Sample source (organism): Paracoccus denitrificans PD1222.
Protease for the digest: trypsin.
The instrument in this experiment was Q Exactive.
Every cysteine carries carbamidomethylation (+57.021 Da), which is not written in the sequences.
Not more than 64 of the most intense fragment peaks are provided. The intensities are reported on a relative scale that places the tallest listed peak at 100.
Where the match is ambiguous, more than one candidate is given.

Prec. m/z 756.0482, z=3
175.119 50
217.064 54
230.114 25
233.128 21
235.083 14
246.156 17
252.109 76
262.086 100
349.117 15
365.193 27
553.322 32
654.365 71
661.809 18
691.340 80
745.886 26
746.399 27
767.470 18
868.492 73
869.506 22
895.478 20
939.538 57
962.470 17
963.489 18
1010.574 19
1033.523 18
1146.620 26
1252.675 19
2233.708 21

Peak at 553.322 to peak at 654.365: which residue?
Measured gap 101.043 versus residue mass 101.048: a match to threonine (T).

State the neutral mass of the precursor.
The calculation (m/z − 1.00728) × 3 returns 2265.123 Da.

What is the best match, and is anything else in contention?
M[Oxidation]NSQSVIHTGGQAATLTHLQR [99%]

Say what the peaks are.
175.119	y(1)
262.086	b(2)
349.117	b(3)
553.322	y(4)
654.365	y(5)
745.886	y(14)^2+
868.492	y(7)
895.478	y(17)^2+
939.538	y(8)
1010.574	y(9)
1252.675	y(12)

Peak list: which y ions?
y1, y4, y5, y7, y8, y9, y12, y14 and y17.